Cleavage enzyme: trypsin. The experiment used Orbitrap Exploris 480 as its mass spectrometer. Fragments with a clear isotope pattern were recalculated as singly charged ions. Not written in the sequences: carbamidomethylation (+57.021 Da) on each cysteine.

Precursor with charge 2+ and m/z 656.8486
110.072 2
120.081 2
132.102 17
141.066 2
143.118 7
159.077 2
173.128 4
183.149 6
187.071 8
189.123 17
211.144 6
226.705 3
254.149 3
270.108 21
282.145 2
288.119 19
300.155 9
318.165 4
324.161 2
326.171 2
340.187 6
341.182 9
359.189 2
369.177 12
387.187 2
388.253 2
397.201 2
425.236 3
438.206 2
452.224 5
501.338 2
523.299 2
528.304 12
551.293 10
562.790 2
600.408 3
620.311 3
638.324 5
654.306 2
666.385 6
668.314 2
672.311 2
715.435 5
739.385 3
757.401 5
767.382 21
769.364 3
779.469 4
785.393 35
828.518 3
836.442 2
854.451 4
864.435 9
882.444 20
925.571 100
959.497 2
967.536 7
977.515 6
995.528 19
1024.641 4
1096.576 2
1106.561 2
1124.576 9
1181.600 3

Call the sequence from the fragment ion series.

Precursor: m/z 656.8486; charge: 2+; neutral mass: 1311.683 Da.

Reading from the C-terminal end, the y series starts at water plus a proton (19.018):
y1 132.102: +113.084 = L/I
y2 189.123: +57.021 = G
y3 318.165: +129.042 = E
y5 528.304: +210.139 = possibly L/I + P
From the last y ion to the whole peptide (MH+): 784.39 = a stretch that the mass alone does not identify

b ions, from the N-terminus, starting at a proton (1.007):
b? 452.224: +451.217 = a stretch that the mass alone does not identify
b? 551.293: +99.069 = V
b? 638.324: +87.031 = S
b? 785.393: +147.069 = F
b? 882.444: +97.051 = P
b? 995.528: +113.084 = L/I
b? 1124.576: +129.048 = E
b? 1181.600: +57.024 = G
Step from the last b ion to MH+ less water: 113.08 = L/I

So far the sequence reads (451.217 Da)VSFPLEGL, with masses in place of the unread parts. L is written for L/I.

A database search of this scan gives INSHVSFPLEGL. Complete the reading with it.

451.217 Da is INSH, whose residues add up to 451.218.
Total: 1311.682 Da calculated, 1311.683 Da from the precursor.

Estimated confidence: confident
Identified fragments: 110.072 = imm(H) | 120.081 = imm(F) | 132.102 = y1 | 159.077 = internal-EG-CO | 183.149 = internal-PL-CO | 187.071 = internal-EG | 189.123 = y2 | 211.144 = internal-PL | 300.155 = y3-H2O | 318.165 = y3 | 340.187 = internal-PLE | 438.206 = internal-NSHV | 452.224 = b4 | 523.299 = a5 | 528.304 = y5 | 551.293 = b5 | 562.790 = b10++ | 620.311 = b6-H2O | 638.324 = b6 | 757.401 = a7 | 767.382 = b7-H2O | 785.393 = b7 | 854.451 = a8 | 864.435 = b8-H2O | 882.444 = b8 | 967.536 = a9 | 977.515 = b9-H2O | 995.528 = b9 | 1096.576 = a10 | 1106.561 = b10-H2O | 1124.576 = b10 | 1181.600 = b11